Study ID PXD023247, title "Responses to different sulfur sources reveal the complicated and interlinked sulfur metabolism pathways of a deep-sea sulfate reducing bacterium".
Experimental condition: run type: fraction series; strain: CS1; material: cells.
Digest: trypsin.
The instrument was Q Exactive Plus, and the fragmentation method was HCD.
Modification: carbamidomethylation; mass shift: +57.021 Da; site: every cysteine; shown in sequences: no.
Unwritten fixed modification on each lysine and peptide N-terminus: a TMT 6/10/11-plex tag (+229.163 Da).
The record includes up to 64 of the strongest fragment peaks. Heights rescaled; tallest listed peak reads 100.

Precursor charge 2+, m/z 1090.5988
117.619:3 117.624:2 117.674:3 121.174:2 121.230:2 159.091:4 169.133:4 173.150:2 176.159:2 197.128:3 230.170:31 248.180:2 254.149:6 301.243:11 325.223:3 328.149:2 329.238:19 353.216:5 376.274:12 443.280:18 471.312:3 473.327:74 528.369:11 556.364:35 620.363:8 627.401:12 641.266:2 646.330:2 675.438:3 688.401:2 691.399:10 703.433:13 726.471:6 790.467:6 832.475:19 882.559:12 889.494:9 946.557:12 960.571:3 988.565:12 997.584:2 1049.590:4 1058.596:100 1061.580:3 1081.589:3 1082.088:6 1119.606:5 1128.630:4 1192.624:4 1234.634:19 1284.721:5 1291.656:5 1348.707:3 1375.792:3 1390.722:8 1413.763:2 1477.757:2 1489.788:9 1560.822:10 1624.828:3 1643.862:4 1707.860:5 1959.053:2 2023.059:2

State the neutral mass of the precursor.
2179.183 Da, calculated as (m/z − 1.00728) × 2.

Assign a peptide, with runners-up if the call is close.
VNIFEGVMDGVVAM(+15.99)PK
Estimated probability: 0.99

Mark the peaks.
mz,ion
376.274,y1
473.327,y2
620.363,y3
691.399,y4
790.467,y5
946.557,y7
1061.580,y8
1192.624,y9
1348.707,y11
1477.757,y12
1624.828,y13
329.238,b1
443.280,b2
556.364,b3
703.433,b4
832.475,b5
889.494,b6
988.565,b7
1119.606,b8
1234.634,b9
1291.656,b10
1390.722,b11
1489.788,b12
1560.822,b13
1707.860,b14
627.401,y4-CH4SO
726.471,y5-CH4SO
882.559,y7-CH4SO
997.584,y8-CH4SO
1128.630,y9-CH4SO
1284.721,y11-CH4SO
1413.763,y12-CH4SO
1643.862,b14-CH4SO
301.243,a1
528.369,a3
675.438,a4
960.571,a7
1058.596,parent-CH4SO(2+)
1081.589,parent-H2O(2+)
1082.088,parent-NH3(2+)
230.170,tag ion

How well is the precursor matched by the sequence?
Theory gives m/z 1090.5966; the error is then +2.0 ppm.

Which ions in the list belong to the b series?
b1, b2, b3, b4, b5, b6, b7, b8, b9, b10, b11, b12, b13 and b14.